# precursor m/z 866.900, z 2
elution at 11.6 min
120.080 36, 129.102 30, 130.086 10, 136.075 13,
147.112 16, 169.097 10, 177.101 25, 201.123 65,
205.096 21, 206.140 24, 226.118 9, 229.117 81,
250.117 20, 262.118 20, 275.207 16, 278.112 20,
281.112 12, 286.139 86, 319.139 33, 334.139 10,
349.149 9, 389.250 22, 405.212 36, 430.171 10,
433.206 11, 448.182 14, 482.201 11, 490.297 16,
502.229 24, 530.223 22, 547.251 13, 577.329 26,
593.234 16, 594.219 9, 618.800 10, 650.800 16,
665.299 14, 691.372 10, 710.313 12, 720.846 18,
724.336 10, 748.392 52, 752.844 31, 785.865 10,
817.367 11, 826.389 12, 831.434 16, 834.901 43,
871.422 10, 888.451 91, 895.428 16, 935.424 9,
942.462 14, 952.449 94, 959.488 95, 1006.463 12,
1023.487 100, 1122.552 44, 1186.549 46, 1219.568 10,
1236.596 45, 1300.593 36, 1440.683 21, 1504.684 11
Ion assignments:
147.112	y1 +K
275.207	y2 +K
389.250	y3 +N
490.297	y4 +T
577.329	y5 +S
691.372	y6 +N
748.392	y7 +G
895.428	y8 +M(+15.99)
952.449	y9 +G
1023.487	y10 +A
1186.549	y11 +Y
1300.593	y12 +N
650.800	y12++
724.336	y13++ +F
1504.684	y14 +G
752.844	y14++
817.367	y15++ +E
229.117	b2 +VE
286.139	b3 +G
433.206	b4 +F
547.251	b5 +N
710.313	b6 +Y
129.102	y1-H2O
130.086	y1-NH3
831.434	y8-CH4SO
888.451	y9-CH4SO
935.424	y9-NH3
959.488	y10-CH4SO
1006.463	y10-NH3
1122.552	y11-CH4SO
1236.596	y12-CH4SO
618.800	y12-CH4SO++
1440.683	y14-CH4SO
720.846	y14-CH4SO++
530.223	b5-NH3
201.123	a2
405.212	a4
834.901	precursor-CH4SO++
177.101	int. GF-CO
205.096	int. GF
250.117	int. NY-CO
262.118	int. FN
278.112	int. NY
319.139	int. GFN
334.139	int. EGF
349.149	int. NYA
448.182	int. EGFN
482.201	int. GFNY
120.080	immonium F
136.075	immonium Y
Potential peptides:
1. VEGFNYAGM(+15.99)GNSTNKK, probability 99%
Mods: oxidation on M9; Elemental formula: C73H113N21O26S; Share of listed intensity explained: 89%; Protein match: ATP-dependent RNA helicase A (Dhx9, O70133); Location: 40-55; Order taken from the database: none

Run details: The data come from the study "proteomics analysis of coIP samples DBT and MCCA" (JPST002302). The origin of the sample is Mus musculus. Sample conditions: genotype: wild type; treatment: anti-MCCA antibody pull-down. For digestion, trypsin was used. Instrument and fragmentation method: Q Exactive, HCD.